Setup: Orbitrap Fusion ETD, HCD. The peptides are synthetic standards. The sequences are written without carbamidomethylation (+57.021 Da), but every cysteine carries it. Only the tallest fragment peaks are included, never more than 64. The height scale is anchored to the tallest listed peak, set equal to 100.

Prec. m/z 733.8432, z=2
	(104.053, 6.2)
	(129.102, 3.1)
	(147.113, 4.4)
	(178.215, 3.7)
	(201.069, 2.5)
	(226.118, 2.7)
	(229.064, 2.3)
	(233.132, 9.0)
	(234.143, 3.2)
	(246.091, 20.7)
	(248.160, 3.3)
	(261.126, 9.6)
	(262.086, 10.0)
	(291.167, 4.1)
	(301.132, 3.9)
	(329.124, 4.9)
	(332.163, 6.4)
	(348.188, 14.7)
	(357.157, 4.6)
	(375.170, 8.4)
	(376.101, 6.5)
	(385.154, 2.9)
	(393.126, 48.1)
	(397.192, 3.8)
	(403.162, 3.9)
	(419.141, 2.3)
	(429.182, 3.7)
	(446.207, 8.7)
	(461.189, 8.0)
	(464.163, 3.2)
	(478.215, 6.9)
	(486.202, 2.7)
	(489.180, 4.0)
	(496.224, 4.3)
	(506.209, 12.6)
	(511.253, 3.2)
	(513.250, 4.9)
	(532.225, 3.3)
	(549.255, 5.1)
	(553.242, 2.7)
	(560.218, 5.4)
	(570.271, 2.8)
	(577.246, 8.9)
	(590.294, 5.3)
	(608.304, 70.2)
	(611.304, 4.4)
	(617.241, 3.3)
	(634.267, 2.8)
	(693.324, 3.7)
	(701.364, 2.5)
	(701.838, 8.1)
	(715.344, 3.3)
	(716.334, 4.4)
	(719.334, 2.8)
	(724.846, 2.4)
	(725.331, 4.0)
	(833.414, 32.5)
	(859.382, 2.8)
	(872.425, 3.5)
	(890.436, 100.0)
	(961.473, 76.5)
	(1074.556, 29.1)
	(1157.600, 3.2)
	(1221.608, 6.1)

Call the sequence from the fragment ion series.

Neutral precursor mass: 1465.672 Da, from m/z 733.8432 at charge 2+.

y series, read from the C-terminus, starting from water plus a proton (19.018):
y1 147.113: +128.095 = K
y2 234.143: +87.030 = S
y3 291.167: +57.024 = G
y4 348.188: +57.021 = G
y5 511.253: +163.065 = Y
y6 608.304: +97.051 = P
y8 833.414: +225.110 = tentatively P + Q, order unknown
y9 890.436: +57.022 = G
y10 961.473: +71.037 = A
y11 1074.556: +113.083 = L/I
How far from the last y ion to MH+? 392.12 = an open gap

b ions in order from the N-terminus, measured from a proton (1.007):
b2 246.091: +245.084 = tentatively M + N, order unknown
b3 393.126: +147.035 = M(+15.99)
b4 506.209: +113.083 = L/I
b5 577.246: +71.037 = A
b6 634.267: +57.021 = G
b8 859.382: +225.115 = tentatively P + Q, order unknown

So far the sequence reads (245.084 Da)M(ox)LAG(225.115 Da)PYGGSK, with masses in place of the unread parts. Leu and Ile weigh the same, so both are written L.

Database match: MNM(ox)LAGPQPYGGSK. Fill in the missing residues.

245.084 = MN (calculated 245.083)
225.115 = PQ (calculated 225.111)
Whole peptide: calculated 1465.669 Da, measured 1465.672.

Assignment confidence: confident, 99%
Explained peaks:
mz,ion
104.053,imm. M
129.102,y1-H2O+
147.113,y1+
226.118,int(PQ)
229.064,b2-NH3+
233.132,int(M(ox)L-CO)
234.143,y2+
246.091,b2+
261.126,int(M(ox)L)
262.086,int(NM(ox))
291.167,y3+
329.124,b3-CH4SO+
332.163,int(M(ox)LA)
348.188,y4+
375.170,int(NM(ox)L)
376.101,b3-NH3+
393.126,b3+
446.207,int(NM(ox)LA)
478.215,a4+
489.180,b4-NH3+
506.209,b4+
511.253,y5+
513.250,b5-CH4SO+
549.255,a5+
560.218,b5-NH3+
570.271,b6-CH4SO+
577.246,b5+
590.294,y6-H2O+
608.304,y6+
611.304,y12++
617.241,b6-NH3+
634.267,b6+
701.838,precursor-CH4SO++
719.334,y7-NH3+
725.331,precursor-NH3++
833.414,y8+
859.382,b8+
872.425,y9-H2O+
890.436,y9+
961.473,y10+
1074.556,y11+
1157.600,y12-CH4SO+